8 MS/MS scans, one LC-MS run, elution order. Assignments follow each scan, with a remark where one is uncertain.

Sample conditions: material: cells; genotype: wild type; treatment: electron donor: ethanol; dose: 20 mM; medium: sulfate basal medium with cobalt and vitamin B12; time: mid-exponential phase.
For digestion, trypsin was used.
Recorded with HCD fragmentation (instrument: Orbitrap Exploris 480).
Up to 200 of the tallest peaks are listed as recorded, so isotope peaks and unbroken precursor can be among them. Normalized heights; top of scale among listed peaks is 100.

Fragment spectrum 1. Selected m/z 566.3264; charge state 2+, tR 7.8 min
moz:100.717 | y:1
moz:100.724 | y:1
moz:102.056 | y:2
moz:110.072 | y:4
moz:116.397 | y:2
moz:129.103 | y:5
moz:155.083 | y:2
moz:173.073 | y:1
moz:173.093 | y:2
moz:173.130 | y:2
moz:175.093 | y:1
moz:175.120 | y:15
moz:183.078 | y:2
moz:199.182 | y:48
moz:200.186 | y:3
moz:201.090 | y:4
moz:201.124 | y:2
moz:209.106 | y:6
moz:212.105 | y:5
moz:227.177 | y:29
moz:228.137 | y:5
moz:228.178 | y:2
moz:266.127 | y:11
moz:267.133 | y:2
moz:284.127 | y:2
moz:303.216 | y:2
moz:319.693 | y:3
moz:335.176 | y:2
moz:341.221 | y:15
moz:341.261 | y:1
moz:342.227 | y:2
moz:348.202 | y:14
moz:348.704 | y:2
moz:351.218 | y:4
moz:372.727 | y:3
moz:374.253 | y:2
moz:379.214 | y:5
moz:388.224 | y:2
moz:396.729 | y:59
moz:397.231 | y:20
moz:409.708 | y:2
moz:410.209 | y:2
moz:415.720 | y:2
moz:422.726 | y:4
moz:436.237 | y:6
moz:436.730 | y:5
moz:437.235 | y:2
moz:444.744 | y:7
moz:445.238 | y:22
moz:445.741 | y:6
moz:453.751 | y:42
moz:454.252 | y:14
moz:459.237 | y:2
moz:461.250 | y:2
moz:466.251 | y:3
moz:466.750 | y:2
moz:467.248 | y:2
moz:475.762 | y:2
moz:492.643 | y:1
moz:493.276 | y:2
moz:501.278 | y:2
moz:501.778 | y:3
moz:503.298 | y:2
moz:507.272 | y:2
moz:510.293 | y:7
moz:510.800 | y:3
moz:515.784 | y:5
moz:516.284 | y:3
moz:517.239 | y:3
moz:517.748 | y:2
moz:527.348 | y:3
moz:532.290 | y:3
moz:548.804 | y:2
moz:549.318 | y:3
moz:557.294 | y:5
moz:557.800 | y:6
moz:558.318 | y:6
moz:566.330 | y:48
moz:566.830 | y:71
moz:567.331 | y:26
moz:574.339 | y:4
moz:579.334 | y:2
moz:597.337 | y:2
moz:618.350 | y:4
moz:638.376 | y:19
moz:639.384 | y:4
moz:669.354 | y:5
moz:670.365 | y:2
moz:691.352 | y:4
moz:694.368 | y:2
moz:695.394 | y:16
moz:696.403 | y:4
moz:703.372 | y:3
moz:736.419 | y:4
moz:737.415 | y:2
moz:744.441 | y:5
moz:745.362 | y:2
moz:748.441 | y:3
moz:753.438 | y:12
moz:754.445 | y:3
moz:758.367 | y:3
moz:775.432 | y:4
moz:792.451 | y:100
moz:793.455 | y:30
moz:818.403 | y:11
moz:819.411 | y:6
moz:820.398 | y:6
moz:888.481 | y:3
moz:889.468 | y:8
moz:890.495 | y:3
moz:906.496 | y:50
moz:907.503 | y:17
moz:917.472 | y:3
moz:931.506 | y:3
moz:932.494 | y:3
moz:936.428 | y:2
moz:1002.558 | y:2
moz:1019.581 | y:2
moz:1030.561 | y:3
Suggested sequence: no peptide assigned

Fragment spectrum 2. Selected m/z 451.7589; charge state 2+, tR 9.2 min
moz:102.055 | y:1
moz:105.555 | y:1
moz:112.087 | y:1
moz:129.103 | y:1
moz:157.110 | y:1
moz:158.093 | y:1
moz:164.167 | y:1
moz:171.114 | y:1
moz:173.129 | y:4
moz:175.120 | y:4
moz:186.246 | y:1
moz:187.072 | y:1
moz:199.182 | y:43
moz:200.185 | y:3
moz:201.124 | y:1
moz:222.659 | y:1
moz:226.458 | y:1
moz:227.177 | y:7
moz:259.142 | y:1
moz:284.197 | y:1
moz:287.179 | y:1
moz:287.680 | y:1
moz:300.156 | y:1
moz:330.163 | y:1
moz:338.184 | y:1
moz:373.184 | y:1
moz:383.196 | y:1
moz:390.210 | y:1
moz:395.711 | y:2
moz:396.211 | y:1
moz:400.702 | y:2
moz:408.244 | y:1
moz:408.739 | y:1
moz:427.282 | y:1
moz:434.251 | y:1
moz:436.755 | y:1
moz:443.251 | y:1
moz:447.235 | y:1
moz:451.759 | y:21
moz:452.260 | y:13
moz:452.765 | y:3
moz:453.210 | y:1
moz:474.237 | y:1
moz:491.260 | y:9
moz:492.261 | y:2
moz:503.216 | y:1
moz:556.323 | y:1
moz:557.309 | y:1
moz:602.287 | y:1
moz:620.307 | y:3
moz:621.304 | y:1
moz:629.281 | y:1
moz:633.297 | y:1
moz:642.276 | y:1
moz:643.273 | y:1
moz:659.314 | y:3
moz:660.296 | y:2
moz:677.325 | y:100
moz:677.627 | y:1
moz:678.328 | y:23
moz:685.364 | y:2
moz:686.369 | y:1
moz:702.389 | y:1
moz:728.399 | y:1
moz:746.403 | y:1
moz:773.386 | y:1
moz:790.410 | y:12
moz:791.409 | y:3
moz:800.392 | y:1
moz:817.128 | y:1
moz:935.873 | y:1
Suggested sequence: TVEVKGNR (outside chance, 25%)
Labelled peaks: 102.055 [imm(E)], 112.087 [imm(R-NH3)], 157.110 [y1-H2O+], 158.093 [y1-NH3+], 173.129 [a2+], 175.120 [y1+], 201.124 [b2+], 287.179 [y5++], 287.680 [y5++ 13C], 330.163 [b3+], 443.251 [precursor-NH3++], 451.759 [precursor++], 452.260 [precursor++ 13C], 452.765 [precursor++ 13C2], 556.323 [y5-NH3+], 685.364 [y6-NH3+], 686.369 [y6-NH3+ 13C], 702.389 [y6+], 728.399 [b7+]

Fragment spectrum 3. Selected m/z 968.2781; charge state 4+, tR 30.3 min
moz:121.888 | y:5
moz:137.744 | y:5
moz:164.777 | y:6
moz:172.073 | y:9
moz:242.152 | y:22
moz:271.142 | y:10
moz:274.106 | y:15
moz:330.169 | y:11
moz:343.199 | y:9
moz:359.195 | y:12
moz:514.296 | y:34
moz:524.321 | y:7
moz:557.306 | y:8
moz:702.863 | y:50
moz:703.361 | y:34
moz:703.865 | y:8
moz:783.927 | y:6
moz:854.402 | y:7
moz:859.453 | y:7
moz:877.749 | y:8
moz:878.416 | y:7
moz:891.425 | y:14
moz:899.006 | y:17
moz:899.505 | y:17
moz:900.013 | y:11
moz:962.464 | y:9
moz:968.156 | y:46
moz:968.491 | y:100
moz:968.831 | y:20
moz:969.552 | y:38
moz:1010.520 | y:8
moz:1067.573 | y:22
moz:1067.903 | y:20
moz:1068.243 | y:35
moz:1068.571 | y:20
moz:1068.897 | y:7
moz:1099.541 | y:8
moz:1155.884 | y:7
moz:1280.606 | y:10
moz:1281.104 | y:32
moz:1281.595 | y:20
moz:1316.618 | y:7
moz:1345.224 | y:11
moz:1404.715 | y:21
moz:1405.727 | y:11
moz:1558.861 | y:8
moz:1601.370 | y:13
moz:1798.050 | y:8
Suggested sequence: LQTLDVPMGATVQGTLTVKDGKLVPPAEGGPAVDPGAAAK (uncertain, 60%)
Labelled peaks: 242.152 [b2+], 271.142 [int GAAA], 330.169 [int TLD], 343.199 [b3+], 514.296 [y6+], 702.863 [y16++], 703.361 [y16++ 13C], 703.865 [y16++ 13C2], 1010.520 [y12+], 1067.573 [y34+++], 1067.903 [y34+++ 13C], 1068.243 [y34+++ 13C2], 1068.571 [y34+++ 13C3], 1404.715 [y16+], 1405.727 [y16+ 13C]

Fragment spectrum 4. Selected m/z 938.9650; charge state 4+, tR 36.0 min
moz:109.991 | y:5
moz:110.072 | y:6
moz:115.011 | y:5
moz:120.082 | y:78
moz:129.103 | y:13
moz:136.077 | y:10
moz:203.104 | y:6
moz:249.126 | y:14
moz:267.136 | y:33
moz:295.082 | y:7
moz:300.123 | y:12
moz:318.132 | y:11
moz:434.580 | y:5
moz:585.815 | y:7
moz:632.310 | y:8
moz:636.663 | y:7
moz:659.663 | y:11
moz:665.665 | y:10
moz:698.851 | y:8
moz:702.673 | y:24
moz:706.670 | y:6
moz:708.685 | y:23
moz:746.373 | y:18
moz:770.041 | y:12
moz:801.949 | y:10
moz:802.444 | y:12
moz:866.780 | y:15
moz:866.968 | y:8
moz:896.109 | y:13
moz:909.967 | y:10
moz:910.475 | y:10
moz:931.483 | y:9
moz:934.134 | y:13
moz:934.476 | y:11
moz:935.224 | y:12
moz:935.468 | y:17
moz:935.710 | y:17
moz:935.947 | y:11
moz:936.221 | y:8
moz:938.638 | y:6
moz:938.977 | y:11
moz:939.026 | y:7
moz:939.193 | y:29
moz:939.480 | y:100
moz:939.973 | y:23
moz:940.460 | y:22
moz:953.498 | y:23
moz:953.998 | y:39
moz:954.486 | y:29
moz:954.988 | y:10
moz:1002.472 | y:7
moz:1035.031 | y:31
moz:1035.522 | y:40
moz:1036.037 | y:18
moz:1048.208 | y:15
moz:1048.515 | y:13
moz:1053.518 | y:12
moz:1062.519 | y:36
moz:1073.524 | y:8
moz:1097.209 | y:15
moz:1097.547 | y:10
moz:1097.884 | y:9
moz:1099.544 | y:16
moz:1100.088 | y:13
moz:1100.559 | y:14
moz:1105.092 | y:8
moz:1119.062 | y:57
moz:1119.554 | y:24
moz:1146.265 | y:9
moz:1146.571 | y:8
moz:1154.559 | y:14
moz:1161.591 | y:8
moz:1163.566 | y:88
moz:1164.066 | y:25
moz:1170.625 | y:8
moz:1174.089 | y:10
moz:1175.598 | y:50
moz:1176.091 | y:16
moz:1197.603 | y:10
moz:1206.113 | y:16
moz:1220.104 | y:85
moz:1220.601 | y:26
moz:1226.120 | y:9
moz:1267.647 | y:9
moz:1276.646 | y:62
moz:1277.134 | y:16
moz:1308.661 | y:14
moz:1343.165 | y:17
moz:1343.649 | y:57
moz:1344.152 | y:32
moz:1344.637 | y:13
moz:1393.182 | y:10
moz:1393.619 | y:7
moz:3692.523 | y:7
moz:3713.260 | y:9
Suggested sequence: TSEFFAGTKVPENFEYSSETNTAWLTREELLR (uncertain, 60%)
Labelled peaks: 120.082 [imm(F)], 136.077 [imm(Y)], 300.123 [b3-H2O+], 318.132 [b3+], 801.949 [y13++], 802.444 [y13++ 13C], 909.967 [y15++], 910.475 [y15++ 13C], 953.498 [y16++], 953.998 [y16++ 13C], 1002.472 [b18-H2O++], 1035.031 [y17++], 1099.544 [y18++], 1276.646 [b12-H2O+], 1343.165 [y22++]

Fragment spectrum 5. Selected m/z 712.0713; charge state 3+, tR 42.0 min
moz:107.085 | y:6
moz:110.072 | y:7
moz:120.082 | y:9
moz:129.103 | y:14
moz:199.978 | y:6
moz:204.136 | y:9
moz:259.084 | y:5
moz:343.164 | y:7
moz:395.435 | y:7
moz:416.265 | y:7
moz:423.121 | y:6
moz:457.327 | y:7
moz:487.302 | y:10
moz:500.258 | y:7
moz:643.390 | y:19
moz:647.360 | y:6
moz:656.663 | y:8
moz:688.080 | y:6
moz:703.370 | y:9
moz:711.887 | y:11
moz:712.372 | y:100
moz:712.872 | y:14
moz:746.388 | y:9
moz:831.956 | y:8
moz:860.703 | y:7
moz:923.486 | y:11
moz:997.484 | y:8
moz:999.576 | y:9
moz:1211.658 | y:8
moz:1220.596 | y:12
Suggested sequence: LAADVGPDALIVQDLGVAAVAR (uncertain, 60%)
Labelled peaks: 343.164 [int VQD], 416.265 [y4+], 487.302 [y5+], 643.390 [y7+], 923.486 [b10+], 999.576 [y10+]

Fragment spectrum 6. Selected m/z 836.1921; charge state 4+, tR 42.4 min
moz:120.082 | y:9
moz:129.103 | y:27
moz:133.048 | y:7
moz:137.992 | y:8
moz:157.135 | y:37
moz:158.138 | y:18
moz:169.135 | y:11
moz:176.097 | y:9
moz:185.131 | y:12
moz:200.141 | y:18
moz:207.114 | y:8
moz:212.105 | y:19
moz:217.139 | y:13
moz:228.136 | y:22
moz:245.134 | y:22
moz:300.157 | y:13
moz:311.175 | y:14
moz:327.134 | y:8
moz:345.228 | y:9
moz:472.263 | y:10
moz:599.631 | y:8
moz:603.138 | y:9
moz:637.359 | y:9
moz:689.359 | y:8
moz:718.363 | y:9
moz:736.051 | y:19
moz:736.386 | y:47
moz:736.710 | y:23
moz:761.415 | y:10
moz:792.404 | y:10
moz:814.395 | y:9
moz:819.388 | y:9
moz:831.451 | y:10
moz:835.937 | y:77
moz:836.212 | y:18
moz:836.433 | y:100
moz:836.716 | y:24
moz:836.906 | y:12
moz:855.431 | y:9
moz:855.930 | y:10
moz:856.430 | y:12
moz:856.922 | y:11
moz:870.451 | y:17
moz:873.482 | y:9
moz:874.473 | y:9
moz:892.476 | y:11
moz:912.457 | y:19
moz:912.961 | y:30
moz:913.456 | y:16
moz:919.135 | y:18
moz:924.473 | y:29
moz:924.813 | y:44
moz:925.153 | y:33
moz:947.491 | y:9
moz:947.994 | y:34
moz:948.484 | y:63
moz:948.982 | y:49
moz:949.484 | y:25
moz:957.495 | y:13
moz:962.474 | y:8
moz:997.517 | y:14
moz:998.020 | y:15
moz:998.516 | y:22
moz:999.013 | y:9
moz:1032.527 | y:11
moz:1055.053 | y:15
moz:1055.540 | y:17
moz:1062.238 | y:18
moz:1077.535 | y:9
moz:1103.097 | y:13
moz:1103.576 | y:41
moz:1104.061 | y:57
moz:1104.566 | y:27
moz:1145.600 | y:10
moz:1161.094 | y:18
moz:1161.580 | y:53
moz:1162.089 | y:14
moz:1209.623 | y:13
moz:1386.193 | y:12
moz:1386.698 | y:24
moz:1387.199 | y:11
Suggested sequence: LMVQVPASVSDEQKQLWEKLAAATPDFSPR (favoured, 70%)
Labelled peaks: 120.082 [imm(F)], 217.139 [a2+], 245.134 [b2+], 472.263 [b4+], 637.359 [y12++], 718.363 [y6+], 819.388 [y7+], 924.473 [y25+++], 924.813 [y25+++ 13C], 925.153 [y25+++ 13C2], 957.495 [y26+++], 1032.527 [y10+], 1145.600 [y11+], 1386.193 [y25++], 1386.698 [y25++ 13C], 1387.199 [y25++ 13C2]

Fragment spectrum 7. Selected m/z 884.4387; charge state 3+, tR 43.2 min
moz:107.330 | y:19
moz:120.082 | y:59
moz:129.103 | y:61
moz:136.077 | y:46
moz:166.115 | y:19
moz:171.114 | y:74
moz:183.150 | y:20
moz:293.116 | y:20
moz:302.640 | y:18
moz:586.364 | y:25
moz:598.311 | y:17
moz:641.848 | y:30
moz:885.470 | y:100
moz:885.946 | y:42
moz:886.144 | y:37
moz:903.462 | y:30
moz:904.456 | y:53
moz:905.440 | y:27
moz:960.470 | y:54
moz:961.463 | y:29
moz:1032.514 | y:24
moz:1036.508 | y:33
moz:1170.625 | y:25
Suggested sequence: not identified

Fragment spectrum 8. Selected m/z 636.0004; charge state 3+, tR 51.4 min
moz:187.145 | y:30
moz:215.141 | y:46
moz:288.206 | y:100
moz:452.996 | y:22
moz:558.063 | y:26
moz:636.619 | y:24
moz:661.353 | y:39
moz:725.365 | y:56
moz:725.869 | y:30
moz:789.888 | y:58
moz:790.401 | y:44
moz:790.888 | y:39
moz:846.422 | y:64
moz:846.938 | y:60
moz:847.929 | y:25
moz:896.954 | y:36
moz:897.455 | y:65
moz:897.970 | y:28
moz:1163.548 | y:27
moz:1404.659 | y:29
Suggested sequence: ITLEEMVTEMVRADLR (probable, 90%)
Calculated mass: 1904.9700 Da | Backbone bonds with an ion: 5 of 15 | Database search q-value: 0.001
Labelled peaks: 187.145 [a2+], 215.141 [b2+], 288.206 [y2+], 725.365 [y12++], 725.869 [y12++ 13C], 789.888 [y13++], 846.422 [y14++], 896.954 [y15++], 897.455 [y15++ 13C]